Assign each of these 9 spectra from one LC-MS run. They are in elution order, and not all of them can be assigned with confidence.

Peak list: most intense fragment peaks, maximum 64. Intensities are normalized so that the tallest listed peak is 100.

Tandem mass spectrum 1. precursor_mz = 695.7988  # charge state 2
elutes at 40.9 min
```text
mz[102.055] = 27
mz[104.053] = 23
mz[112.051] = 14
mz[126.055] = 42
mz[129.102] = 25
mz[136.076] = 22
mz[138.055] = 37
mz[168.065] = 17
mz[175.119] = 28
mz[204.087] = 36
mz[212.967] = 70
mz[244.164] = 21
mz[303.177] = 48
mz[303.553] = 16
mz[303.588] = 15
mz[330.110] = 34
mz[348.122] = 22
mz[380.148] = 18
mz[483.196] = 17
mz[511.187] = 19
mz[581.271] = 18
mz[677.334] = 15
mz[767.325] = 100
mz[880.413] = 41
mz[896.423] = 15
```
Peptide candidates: {"MSEYIGEYDQR": "high, 99%"}
Marked peaks: y6 = 767.33, y2 = 303.18, y7 = 880.41, b3-18 = 330.11, y1 = 175.12, imm E = 102.06, imm M = 104.05, b3 = 348.12, imm Y = 136.08, b4 = 511.19, y4 = 581.27

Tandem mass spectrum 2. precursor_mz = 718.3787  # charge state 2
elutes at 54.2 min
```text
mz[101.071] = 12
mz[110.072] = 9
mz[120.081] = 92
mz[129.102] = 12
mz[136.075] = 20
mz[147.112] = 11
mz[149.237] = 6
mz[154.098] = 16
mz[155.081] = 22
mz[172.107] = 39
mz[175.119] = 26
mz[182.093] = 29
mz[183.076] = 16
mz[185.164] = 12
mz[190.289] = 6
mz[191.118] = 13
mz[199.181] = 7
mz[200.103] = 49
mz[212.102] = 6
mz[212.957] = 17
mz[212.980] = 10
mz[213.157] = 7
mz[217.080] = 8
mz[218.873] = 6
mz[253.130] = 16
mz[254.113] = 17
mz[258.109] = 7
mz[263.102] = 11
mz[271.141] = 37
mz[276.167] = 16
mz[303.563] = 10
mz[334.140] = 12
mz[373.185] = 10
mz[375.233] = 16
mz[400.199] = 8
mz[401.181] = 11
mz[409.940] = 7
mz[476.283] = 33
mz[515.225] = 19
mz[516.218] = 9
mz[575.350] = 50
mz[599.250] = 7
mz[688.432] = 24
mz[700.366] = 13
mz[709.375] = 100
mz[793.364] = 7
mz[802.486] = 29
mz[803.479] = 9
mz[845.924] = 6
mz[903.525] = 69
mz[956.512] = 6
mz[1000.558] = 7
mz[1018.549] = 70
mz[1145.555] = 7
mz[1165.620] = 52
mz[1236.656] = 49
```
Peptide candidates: {"QAAFDTNIVTVTR": "high, 99%"}
Marked peaks: precursor-18^2 = 709.38, imm F = 120.08, y9 = 1018.55, y8 = 903.53, y10 = 1165.62, y5 = 575.35, y11 = 1236.66, b2 = 200.10, a2 = 172.11, b3 = 271.14, y4 = 476.28, b2-18 = 182.09, y1 = 175.12, y6 = 688.43, b5-18 = 515.23, b3-17 = 254.11, b3-18 = 253.13, b2-17 = 183.08, y3 = 375.23, y2 = 276.17, a1 = 101.07, AFD internal = 334.14, b4-17 = 401.18, FD internal = 263.10, b4-18 = 400.20, DT internal = 217.08

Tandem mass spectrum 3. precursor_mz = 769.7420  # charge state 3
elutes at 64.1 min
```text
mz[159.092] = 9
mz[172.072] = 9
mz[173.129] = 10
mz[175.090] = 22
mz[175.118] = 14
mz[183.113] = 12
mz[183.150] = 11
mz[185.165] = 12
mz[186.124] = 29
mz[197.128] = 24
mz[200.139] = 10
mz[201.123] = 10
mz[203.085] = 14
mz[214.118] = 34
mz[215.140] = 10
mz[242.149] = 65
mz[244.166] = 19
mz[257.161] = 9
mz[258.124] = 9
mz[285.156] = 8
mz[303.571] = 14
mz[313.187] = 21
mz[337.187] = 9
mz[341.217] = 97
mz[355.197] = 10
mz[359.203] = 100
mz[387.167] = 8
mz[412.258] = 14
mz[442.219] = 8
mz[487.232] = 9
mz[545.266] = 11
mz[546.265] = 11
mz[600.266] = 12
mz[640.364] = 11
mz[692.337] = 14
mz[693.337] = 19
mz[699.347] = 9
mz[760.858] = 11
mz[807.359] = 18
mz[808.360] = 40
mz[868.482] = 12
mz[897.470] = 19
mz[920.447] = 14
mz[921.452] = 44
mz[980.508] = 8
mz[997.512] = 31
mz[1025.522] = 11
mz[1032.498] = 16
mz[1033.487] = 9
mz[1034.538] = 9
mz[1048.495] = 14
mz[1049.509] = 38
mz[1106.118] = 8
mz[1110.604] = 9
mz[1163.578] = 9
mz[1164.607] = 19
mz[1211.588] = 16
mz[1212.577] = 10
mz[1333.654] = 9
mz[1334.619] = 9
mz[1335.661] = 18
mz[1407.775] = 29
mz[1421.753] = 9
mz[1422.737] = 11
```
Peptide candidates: {"AAVAW(+15.99)EAGKPLSIEEVEVAPPK": "very low, 35%"}
Marked peaks: y3 = 341.22, b3 = 242.15, b10 = 997.51, y13 = 1407.78, b4 = 313.19, y2 = 244.17, y4 = 412.26, y8 = 868.48, b14-17 = 1422.74, y6 = 640.36, imm W = 159.09, b11 = 1110.60, AGK internal = 257.16, b14-18 = 1421.75, y9-17 = 980.51, b9-17^2 = 442.22

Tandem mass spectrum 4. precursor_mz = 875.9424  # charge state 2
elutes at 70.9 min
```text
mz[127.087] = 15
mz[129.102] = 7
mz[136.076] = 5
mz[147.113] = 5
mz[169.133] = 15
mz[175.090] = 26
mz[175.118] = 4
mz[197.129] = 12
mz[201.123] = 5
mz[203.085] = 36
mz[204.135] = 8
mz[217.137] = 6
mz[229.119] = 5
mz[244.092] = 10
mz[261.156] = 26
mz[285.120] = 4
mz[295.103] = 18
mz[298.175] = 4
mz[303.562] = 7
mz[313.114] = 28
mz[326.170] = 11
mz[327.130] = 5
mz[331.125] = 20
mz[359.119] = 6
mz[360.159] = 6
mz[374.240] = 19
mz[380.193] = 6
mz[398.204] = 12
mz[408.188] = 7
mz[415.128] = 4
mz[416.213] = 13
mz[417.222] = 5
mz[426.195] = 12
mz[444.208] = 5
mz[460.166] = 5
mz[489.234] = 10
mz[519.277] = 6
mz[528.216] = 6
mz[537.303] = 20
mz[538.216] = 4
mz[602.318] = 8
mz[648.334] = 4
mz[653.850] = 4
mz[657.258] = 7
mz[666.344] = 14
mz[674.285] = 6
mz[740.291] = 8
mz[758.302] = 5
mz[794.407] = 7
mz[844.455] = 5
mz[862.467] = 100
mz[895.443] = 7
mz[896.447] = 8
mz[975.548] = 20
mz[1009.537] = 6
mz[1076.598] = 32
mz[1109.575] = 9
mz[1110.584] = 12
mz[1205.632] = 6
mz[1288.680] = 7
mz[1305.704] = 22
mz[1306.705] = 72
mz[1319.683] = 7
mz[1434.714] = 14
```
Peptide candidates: {"AMIDNETLPVEYLGGK isolated at M+1": "fairly high, 90%"}
Marked peaks: y8 = 862.47, b2 = 203.09, y10 = 1076.60, a2 = 175.09, y3 = 261.16, y9 = 975.55, y5 = 537.30, y4 = 374.24, PV-28 internal = 169.13, y6 = 666.34, y13 = 1434.71, PV internal = 197.13, PVE internal = 326.17, NE internal = 244.09, PVEY internal = 489.23, PVEYL internal = 602.32, y2 = 204.14, y12 = 1319.68, y1-18 = 129.10, b6-17 = 657.26, b6 = 674.29, DNE internal = 359.12, y11 = 1205.63, b5-17 = 528.22, MID internal = 360.16, ID internal = 229.12, imm Y = 136.08, y8-18 = 844.46, y1 = 147.11, ID-28 internal = 201.12, DNET internal = 460.17, b7-17 = 758.30, y6-18 = 648.33

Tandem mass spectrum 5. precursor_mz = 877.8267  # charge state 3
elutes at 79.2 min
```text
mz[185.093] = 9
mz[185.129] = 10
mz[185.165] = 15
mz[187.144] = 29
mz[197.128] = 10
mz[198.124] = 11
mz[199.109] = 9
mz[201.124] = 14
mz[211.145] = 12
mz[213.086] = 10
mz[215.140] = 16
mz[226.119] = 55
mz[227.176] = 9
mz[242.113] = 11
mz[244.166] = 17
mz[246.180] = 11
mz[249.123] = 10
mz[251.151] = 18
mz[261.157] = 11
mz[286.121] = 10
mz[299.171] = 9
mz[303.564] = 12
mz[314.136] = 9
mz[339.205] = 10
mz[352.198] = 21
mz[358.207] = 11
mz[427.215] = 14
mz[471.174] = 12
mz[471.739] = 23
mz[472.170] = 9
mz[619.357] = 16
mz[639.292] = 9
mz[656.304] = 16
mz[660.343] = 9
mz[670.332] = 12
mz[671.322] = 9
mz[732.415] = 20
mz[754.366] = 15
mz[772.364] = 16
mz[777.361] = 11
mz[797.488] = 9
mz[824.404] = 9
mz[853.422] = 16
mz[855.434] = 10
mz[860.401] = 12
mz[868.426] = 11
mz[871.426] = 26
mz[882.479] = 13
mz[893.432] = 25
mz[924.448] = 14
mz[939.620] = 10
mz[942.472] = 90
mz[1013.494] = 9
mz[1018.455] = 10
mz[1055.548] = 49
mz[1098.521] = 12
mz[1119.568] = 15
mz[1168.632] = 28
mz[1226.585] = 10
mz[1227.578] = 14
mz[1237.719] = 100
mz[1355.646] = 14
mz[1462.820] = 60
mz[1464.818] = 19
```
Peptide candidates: {"IHTSTMTVAILPQPTEINLVINPK isolated at M+1": "high, 99%"}
Marked peaks: y11 = 1237.72, b9 = 942.47, y13 = 1462.82, PQ internal = 226.12, b10 = 1055.55, b11 = 1168.63, b8 = 871.43, b9^2 = 471.74, b3 = 352.20, b2 = 251.15, y2 = 244.17, b8-18 = 853.42, b7 = 772.36, y11^2 = 619.36, b7-18 = 754.37, b8-18^2 = 427.22, TV internal = 201.12, b9-18 = 924.45, LP internal = 211.15, y3 = 358.21, PQ-28 internal = 198.12, AI internal = 185.13, LPQ internal = 339.21, b6 = 671.32, y7 = 797.49, IL internal = 227.18, PT internal = 199.11

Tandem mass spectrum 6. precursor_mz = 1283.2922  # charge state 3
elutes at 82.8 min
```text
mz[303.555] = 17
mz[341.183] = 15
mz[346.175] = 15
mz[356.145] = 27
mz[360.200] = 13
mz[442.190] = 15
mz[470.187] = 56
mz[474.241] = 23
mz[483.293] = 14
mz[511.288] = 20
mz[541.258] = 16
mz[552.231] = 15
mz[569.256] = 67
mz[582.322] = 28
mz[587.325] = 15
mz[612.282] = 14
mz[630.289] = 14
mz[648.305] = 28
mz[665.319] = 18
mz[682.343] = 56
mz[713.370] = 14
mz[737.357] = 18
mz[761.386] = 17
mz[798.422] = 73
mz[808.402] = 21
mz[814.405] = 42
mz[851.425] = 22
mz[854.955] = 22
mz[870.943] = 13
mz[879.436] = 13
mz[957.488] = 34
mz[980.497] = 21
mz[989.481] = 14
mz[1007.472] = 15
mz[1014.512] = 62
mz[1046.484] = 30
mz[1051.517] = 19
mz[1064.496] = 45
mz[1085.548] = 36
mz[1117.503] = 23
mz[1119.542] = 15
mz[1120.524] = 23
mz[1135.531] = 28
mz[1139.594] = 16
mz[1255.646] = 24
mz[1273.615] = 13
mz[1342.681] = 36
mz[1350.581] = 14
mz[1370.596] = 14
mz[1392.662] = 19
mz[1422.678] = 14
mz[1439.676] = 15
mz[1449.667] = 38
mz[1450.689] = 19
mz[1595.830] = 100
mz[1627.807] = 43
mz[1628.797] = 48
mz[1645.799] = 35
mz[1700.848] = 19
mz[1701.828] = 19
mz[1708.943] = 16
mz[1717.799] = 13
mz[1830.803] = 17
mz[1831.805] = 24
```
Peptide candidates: {"ASSTGMIIMDDVEVP(+15.99)EENVLPGVSGLAGPFGC(+71.04)LNNAR isolated at M+1": "very low, 30%", "ASSTGMIIMDDVEVPEENVLP(+15.99)GVSGLAGPFGC(+71.04)LNNAR isolated at M+1": "very low, 25%", "ASSTGMIIM(+15.99)DDVEVPEENVLPGVSGLAGPFGC(+71.04)LNNAR isolated at M+1": "very low, 15%"}
The site of the modification is ambiguous.
Marked peaks, assuming the first: b14 = 1449.67, b7 = 648.31, y4 = 474.24, y17 = 1700.85, b8 = 761.39, y10 = 1119.54, y5 = 587.33, b10 = 1007.47, b7-18 = 630.29, b13 = 1350.58, y3 = 360.20

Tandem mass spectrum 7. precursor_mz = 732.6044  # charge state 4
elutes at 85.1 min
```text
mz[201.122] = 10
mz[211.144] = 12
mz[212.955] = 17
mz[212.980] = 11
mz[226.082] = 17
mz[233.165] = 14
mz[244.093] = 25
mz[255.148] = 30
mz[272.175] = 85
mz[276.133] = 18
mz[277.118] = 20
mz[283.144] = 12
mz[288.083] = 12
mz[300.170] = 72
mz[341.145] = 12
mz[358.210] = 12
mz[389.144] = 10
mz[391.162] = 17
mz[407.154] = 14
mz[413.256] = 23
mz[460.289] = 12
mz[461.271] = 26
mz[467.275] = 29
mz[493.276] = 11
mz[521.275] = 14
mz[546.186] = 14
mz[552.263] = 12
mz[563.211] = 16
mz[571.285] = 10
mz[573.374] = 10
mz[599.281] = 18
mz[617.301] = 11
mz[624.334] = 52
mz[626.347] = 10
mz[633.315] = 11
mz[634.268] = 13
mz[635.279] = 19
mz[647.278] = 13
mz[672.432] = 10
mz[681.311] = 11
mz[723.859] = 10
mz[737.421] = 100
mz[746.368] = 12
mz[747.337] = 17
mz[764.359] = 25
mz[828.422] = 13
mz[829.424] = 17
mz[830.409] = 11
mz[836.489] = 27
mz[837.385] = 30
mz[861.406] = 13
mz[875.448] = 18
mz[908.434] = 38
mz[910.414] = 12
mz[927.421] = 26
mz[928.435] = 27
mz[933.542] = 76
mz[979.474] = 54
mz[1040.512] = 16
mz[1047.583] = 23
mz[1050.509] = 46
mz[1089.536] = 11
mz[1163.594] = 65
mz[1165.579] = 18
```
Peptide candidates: {"ENYPIFYLFQDGDFENPVLYSGAVK isolated at M+2": "fairly high, 90%"}
Marked peaks: y7 = 737.42, y9 = 933.54, y6 = 624.33, y9^2 = 467.28, y8 = 836.49, y5 = 461.27, b7 = 927.42, b6 = 764.36, b2 = 244.09, y10 = 1047.58, b5-18 = 599.28, b6-17 = 747.34, FQD internal = 391.16, b2-18 = 226.08, b8 = 1040.51, YPIF internal = 521.28, b3 = 407.15, y16-17^2 = 861.41, PIF internal = 358.21, DGD internal = 288.08, ENP internal = 341.15, b5 = 617.30, b3-18 = 389.14

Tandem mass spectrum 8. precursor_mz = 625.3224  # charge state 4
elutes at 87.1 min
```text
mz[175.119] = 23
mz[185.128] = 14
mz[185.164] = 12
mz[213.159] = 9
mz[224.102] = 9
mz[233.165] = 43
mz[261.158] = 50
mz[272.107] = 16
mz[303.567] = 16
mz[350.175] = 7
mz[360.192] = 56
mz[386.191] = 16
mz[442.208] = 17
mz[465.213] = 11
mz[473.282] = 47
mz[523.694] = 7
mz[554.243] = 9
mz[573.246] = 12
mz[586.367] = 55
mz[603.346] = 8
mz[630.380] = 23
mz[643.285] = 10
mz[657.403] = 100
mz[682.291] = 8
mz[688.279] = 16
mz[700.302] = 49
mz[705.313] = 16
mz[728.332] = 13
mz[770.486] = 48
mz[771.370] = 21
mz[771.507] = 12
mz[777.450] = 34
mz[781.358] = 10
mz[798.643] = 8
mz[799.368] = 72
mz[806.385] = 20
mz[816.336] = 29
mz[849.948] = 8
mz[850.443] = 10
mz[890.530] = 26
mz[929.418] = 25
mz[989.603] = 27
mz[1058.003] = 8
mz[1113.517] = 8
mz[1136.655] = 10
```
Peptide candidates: {"AEHSFAGVPC(+71.04)GIMDQLIALLGQR isolated at M+1": "fairly high, 90%"}
Marked peaks: y6 = 657.40, b8 = 799.37, y5 = 586.37, b7 = 700.30, y7 = 770.49, y4 = 473.28, y1 = 175.12, PC(+71.04)GI internal = 442.21, PC(+71.04)GIMD internal = 688.28, PC(+71.04) internal = 272.11, IA internal = 185.13, b8-18 = 781.36, b6 = 643.29, y15^2 isotope = 850.44, y15^2 = 849.95, b7-18 = 682.29

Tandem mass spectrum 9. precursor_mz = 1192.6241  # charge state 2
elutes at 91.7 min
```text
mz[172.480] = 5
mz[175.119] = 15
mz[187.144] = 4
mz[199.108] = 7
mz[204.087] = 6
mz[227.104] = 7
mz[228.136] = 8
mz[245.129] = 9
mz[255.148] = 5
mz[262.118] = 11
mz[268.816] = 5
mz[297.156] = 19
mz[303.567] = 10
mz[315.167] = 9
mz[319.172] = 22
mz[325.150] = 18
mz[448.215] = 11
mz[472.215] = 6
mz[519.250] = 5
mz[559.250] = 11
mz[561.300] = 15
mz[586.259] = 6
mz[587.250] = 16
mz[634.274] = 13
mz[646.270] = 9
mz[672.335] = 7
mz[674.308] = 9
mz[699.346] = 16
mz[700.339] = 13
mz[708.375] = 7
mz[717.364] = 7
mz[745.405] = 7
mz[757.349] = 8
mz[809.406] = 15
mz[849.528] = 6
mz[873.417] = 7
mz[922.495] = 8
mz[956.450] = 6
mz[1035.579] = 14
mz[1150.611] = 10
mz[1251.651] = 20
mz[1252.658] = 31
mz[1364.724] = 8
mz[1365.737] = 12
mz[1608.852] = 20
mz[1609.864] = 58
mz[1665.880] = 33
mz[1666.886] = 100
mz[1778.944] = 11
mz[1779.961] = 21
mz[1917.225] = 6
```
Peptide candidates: {"EGGVFNLGPFITDLITFIEGSR isolated at M+2": "high, 99%"}
Marked peaks: y15 isotope = 1666.89, y14 isotope = 1609.86, y15 = 1665.88, y11 isotope = 1252.66, y3 = 319.17, y16 isotope = 1779.96, y11 = 1251.65, y14 = 1608.85, b4-18 = 325.15, b6-17 = 587.25, b7-18 = 699.35, y7 = 809.41, y1 = 175.12, y5 = 561.30, y9 = 1035.58, b7-17 = 700.34, y12 isotope = 1365.74, y16 = 1778.94, FN internal = 262.12, y4 = 448.22, y10 = 1150.61, y2-17 = 245.13, y12 = 1364.72, NL internal = 228.14, y8 = 922.50, b8-17 = 757.35, b7 = 717.36, y6 = 708.38, b5-18 = 472.22, b6-18 = 586.26

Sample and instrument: Sample: Bos taurus. Digestion protease: trypsin. Mass spectrometer used: Q Exactive HF.